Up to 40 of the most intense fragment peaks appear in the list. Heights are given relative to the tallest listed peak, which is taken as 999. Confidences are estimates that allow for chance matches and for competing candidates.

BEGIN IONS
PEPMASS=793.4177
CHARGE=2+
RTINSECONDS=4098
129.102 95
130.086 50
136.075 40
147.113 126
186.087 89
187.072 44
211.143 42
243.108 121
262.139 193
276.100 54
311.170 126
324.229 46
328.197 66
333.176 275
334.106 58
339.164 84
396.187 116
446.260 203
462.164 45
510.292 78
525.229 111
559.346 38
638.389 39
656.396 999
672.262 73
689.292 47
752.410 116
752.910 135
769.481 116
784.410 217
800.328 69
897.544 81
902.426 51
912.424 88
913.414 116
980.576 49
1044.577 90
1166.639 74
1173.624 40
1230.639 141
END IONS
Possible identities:
  QGGLGEM[+15.9949]QIPLLADK [99%]
Modifications: oxidation on M7 | Intensity explained: 88% | Backbone bonds with an ion: 13 of 14 | Source protein: thioredoxin-dependent peroxiredoxin (100116729, A0A7M7LLE0) | Position in protein: 91-105 | Measured neutral mass: 1584.821 Da
Assigned peaks:
129.102  y1-H2O
130.086  y1-NH3
147.113  y1
186.087  b2
187.072  int. GE
211.143  int. IP
243.108  b3
262.139  y2
276.100  int. M[+15.9949]Q
324.229  int. IPL
333.176  y3
334.106  int. GEM[+15.9949]
339.164  b4-NH3
396.187  b5-NH3
446.260  y4
462.164  int. GEM[+15.9949]Q
510.292  int. PLLAD
525.229  b6-NH3
559.346  y5
638.389  y6-H2O
656.396  y6
672.262  b7-NH3
689.292  b7
769.481  y7
784.410  parent-H2O^2
800.328  b8-NH3
897.544  y8
912.424  b9-H2O
913.414  b9-NH3
980.576  y9-CH4SO
1044.577  y9
1166.639  y11-CH4SO
1173.624  y10
1230.639  y11

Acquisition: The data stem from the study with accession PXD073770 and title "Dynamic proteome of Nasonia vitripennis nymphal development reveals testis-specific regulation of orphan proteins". Biological source: Nasonia vitripennis. The protease here was trypsin. Run on Q Exactive HF.